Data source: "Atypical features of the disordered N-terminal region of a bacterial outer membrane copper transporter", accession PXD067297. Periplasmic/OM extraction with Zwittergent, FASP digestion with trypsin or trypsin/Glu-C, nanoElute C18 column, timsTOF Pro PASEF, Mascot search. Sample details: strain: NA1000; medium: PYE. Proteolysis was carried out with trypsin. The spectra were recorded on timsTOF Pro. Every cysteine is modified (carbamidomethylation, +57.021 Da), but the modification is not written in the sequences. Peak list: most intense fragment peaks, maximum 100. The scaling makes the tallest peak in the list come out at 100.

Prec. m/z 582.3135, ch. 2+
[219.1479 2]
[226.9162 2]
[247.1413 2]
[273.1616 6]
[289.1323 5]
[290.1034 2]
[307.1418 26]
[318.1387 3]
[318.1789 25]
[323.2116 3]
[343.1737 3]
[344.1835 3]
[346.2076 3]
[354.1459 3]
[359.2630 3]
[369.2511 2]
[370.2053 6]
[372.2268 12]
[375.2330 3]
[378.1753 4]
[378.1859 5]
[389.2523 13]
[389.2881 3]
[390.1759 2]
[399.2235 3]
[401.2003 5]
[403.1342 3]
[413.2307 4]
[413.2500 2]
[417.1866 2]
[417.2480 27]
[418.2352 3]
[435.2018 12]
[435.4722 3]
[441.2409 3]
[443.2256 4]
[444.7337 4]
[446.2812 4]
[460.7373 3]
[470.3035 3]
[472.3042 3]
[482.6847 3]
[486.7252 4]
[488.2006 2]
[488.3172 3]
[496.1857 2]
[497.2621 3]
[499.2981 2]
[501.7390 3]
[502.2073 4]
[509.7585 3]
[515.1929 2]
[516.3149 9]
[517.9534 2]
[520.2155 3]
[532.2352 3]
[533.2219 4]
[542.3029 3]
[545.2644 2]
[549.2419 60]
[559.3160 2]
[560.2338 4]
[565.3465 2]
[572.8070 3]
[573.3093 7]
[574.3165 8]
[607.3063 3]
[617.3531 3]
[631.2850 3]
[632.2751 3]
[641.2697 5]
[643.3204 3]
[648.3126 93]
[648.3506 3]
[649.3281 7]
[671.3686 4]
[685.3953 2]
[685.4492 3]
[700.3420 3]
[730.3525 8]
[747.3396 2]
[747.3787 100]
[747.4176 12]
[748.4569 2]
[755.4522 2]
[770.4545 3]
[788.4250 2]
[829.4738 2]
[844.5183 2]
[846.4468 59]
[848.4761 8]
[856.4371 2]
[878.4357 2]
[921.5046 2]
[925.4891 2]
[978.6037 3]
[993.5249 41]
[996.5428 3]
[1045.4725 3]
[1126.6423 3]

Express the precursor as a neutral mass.
1162.612 Da, which is the difference m/z − 1.00728 multiplied by 2.

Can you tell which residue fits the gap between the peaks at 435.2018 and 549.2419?
The residue matching the gap of 114.0401 is asparagine (N), residue mass 114.0429.

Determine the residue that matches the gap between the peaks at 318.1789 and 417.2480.
Taking the difference yields 99.0691, in agreement with valine (V), residue mass 99.0684.

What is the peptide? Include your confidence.
GLFVVVNGACK, probability 99%

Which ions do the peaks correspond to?
307.1418 is y(2)+; 378.1753 is y(3)+; 435.2018 is y(4)+; 549.2419 is y(5)+; 648.3126 is y(6)+; 747.3787 is y(7)+; 846.4468 is y(8)+; 993.5249 is y(9)+; 497.2621 is y(9)++; 318.1789 is b(3)+; 417.2480 is b(4)+; 516.3149 is b(5)+; 289.1323 is y(2)-H2O+; 417.1866 is y(4)-H2O+; 631.2850 is y(6)-NH3+; 730.3525 is y(7)-NH3+; 389.2523 is a(4)+; 573.3093 is precursor-H2O++; 219.1479 is int(FV-CO); 247.1413 is int(FV); 370.2053 is int(VVNG)